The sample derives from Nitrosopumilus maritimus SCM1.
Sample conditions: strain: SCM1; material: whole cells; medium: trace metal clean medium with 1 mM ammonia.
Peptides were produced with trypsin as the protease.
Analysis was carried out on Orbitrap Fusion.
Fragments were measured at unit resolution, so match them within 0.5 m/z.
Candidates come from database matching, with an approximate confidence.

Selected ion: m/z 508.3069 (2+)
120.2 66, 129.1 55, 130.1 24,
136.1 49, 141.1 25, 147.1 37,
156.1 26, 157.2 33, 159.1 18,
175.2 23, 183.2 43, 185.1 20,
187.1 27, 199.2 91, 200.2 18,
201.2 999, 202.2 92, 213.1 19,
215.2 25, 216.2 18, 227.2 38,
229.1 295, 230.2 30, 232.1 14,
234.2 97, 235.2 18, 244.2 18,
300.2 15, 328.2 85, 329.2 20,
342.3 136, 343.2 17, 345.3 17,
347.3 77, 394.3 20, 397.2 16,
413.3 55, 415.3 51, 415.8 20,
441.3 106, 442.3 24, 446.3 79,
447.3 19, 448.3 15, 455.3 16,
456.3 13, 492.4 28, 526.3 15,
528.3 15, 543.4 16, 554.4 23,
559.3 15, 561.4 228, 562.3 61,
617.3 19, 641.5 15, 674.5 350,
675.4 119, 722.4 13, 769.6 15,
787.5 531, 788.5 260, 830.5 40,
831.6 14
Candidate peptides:
#1 DILIDVLSK [very high]
Modifications: none | Monoisotopic mass: 1014.5961 Da | Explained intensity: 70% | Bonds covered: 7 of 8 | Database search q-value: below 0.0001 | Protein: NACHT domain-containing protein (Nmar_1472, A9A4R4) | Position in protein: 52-60 | Protein's organism: Nitrosopumilus maritimus
Matched peaks:
120.2 66 <n/a>, 129.1 55 <y_1-H2O>, 130.1 24 <n/a>,
136.1 49 <n/a>, 141.1 25 <n/a>, 147.1 37 <y_1>,
156.1 26 <n/a>, 157.2 33 <n/a>, 159.1 18 <n/a>,
175.2 23 <n/a>, 183.2 43 <n/a>, 185.1 20 <n/a>,
187.1 27 <n/a>, 199.2 91 <n/a>, 200.2 18 <n/a>,
201.2 999 <a_2>, 202.2 92 <n/a>, 213.1 19 <n/a>,
215.2 25 <n/a>, 216.2 18 <n/a>, 227.2 38 <n/a>,
229.1 295 <b_2>, 230.2 30 <n/a>, 232.1 14 <n/a>,
234.2 97 <y_2>, 235.2 18 <n/a>, 244.2 18 <n/a>,
300.2 15 <n/a>, 328.2 85 <n/a>, 329.2 20 <n/a>,
342.3 136 <b_3>, 343.2 17 <n/a>, 345.3 17 <n/a>,
347.3 77 <y_3>, 394.3 20 <n/a>, 397.2 16 <n/a>,
413.3 55 <n/a>, 415.3 51 <n/a>, 415.8 20 <n/a>,
441.3 106 <n/a>, 442.3 24 <n/a>, 446.3 79 <y_4>,
447.3 19 <y_4 iso1>, 448.3 15 <n/a>, 455.3 16 <n/a>,
456.3 13 <n/a>, 492.4 28 <n/a>, 526.3 15 <n/a>,
528.3 15 <n/a>, 543.4 16 <n/a>, 554.4 23 <n/a>,
559.3 15 <n/a>, 561.4 228 <y_5>, 562.3 61 <y_5 iso1>,
617.3 19 <n/a>, 641.5 15 <n/a>, 674.5 350 <y_6>,
675.4 119 <y_6 iso1>, 722.4 13 <n/a>, 769.6 15 <n/a>,
787.5 531 <y_7>, 788.5 260 <y_7 iso1>, 830.5 40 <n/a>,
831.6 14 <n/a>